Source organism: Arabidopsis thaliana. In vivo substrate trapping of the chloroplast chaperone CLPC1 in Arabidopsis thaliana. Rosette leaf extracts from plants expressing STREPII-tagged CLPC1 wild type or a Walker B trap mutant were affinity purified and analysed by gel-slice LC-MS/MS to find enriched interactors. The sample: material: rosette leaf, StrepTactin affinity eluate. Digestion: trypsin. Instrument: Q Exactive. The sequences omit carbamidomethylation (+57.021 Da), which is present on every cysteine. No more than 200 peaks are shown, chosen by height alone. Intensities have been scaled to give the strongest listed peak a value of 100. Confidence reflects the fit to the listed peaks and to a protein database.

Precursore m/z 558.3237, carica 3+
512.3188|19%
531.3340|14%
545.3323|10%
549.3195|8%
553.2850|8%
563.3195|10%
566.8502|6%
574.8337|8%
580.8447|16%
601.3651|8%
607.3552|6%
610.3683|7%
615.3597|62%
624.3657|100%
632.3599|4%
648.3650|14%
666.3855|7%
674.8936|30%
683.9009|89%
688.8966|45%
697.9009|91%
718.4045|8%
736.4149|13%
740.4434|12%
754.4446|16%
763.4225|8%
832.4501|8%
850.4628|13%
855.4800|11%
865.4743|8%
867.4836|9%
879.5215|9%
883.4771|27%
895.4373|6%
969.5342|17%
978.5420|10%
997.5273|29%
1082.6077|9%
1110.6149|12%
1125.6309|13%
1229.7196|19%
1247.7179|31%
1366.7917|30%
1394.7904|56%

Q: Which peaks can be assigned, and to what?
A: b5 at 512.3188, b8 at 879.5215, b10++ at 545.3323, b11++ at 580.8447, b12 at 1247.7179, b12++ at 624.3657, b13 at 1394.7904, b13++ at 697.9009, b14++ at 754.4446, b12-H2O at 1229.7196, b12-H2O++ at 615.3597, b13-H2O++ at 688.8966, a13 at 1366.7917

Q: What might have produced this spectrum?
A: VGLKNPNRPIASFIF
Assignment confidence: 0.99

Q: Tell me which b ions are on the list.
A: b5, b8, b10, b11, b12, b13 and b14.

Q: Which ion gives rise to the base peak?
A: The peak at m/z 624.3657 is b12++: the first 12 residues (VGLKNPNRPIAS), charge 2+.

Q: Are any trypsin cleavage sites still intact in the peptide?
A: The missed-cleavage count is 1, with no cut after K4.